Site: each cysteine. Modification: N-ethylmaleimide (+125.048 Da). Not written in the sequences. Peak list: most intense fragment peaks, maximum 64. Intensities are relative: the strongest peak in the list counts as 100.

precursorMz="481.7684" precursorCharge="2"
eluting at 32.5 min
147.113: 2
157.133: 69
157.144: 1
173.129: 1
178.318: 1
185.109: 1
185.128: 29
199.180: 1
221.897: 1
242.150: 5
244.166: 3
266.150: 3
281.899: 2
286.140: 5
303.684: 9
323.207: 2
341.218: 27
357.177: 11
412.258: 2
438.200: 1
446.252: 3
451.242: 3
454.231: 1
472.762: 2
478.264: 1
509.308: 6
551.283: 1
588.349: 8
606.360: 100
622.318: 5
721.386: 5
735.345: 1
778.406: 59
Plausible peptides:
1. ALGDPPAPPK | near certain, 99%
Mods: none
Calculated mass: 961.5233 Da
Share of listed intensity explained: 93%
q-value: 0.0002
Precursor neutral mass: 961.522 Da
Ion assignments:
| m/z | ion |
|---|---|
| 606.360 | y6 |
| 157.133 | a2 |
| 778.406 | y8 |
| 185.128 | b2 |
| 341.218 | y3 |
| 357.177 | b4 |
| 303.684 | y6^2 |
| 509.308 | y5 |
| 242.150 | b3 |
| 622.318 | b7 |
| 721.386 | y7 |
| 286.140 | internal LGD |
| 244.166 | y2 |
| 446.252 | y9^2 |
| 266.150 | internal PPA |
| 472.762 | parent-H2O^2 |
| 412.258 | y4 |
| 323.207 | y3-H2O |
| 147.113 | y1 |
| 454.231 | b5 |
| 551.283 | b6 |

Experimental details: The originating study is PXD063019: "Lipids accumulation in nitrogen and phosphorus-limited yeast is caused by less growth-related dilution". Organisms in this study: Yarrowia lipolytica and Rhodotorula toruloides. Recorded for this sample: strain: IFO0880; material: cells; method: label-free data-dependent acquisition, Orbitrap Fusion Lumos. The digestion used trypsin. Fragmentation was carried out by HCD.